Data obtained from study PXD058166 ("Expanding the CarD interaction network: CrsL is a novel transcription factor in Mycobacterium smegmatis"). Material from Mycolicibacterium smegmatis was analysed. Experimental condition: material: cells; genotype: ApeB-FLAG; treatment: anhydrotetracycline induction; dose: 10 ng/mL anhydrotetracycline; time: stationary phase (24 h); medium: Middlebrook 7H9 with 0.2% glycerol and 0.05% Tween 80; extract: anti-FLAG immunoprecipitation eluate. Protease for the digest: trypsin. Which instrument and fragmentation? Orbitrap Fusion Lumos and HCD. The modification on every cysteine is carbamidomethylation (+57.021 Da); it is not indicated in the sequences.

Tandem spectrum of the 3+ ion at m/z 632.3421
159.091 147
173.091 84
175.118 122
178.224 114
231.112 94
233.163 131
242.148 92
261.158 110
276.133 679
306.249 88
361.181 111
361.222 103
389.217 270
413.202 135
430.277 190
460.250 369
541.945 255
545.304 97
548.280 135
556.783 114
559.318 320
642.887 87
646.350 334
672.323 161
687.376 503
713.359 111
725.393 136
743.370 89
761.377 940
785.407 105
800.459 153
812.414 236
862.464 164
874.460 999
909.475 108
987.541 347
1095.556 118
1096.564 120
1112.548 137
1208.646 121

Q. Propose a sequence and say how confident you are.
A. TAGERPIPSWLQVVGER (99%)

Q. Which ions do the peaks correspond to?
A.
ion	m/z
y_6	687.376
y_4	460.250
y_5	559.318
y_7	800.459
immonium W	159.091
b_7	725.393
b_10^2+	548.280
y_1	175.118
b_11	1208.646
b_10 13C	1096.564
b_10	1095.556
y_3	361.181
b_9	909.475
b_2	173.091

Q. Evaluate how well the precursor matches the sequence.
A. -0.9 ppm, based on a calculated m/z of 632.3426.

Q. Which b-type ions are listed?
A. b2, b7, b9, b10 and b11.